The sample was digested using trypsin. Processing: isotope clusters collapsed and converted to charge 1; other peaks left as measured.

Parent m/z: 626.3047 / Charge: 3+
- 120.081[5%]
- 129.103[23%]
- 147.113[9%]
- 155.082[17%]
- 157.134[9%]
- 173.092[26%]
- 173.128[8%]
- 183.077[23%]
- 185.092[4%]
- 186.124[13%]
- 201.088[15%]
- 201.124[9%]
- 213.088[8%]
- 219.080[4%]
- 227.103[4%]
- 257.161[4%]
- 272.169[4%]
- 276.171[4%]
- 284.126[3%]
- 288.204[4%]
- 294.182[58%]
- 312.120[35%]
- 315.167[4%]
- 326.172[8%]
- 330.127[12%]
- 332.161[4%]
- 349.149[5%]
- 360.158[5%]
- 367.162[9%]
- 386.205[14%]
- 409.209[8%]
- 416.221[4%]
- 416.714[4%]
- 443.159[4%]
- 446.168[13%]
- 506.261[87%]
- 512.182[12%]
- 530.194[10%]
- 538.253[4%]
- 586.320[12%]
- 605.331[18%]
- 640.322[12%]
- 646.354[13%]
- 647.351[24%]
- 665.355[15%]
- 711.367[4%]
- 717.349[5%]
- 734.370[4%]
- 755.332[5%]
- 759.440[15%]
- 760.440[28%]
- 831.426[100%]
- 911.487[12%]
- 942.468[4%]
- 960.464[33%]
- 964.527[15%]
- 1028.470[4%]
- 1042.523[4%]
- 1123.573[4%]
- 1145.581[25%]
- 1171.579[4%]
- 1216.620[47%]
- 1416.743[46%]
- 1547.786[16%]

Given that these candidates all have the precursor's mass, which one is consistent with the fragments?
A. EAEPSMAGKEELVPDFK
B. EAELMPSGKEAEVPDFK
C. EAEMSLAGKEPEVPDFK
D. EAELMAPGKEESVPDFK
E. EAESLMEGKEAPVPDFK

C, EAEMSLAGKEPEVPDFK. Per candidate, the matched b and y ions number 8 for A, 9 for B, 16 for C, 8 for D and 9 for E.

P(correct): 99%
Peak identities: {"y7": 831.426, "y4": 506.261, "y2": 294.182, "y11": 1216.620, "y13": 1416.743, "b3-H2O": 312.120, "y8": 960.464, "a2": 173.092, "y10": 1145.581, "y1-H2O": 129.103, "b2-H2O": 183.077, "y5": 605.331, "y14": 1547.786, "y12 2+": 665.355, "b2": 201.088, "internal AGKE": 386.205, "internal GK": 186.124, "b3": 330.127, "b5-H2O": 530.194, "internal SL": 201.124, "y1": 147.113, "y3": 409.209, "internal PEV": 326.172, "internal SL-CO": 173.128, "internal PD": 213.088, "internal PDF": 360.158, "y6-NH3": 717.349, "immonium F": 120.081, "internal EP": 227.103, "internal MSL": 332.161, "b4-H2O": 443.159, "internal AGK": 257.161, "internal MS": 219.080, "b10-H2O": 1028.470, "y8-H2O": 942.468, "internal PEVPD": 538.253, "y6": 734.370, "y2-H2O": 276.171, "y7 2+": 416.221, "internal PD-CO": 185.092, "internal GKE": 315.167}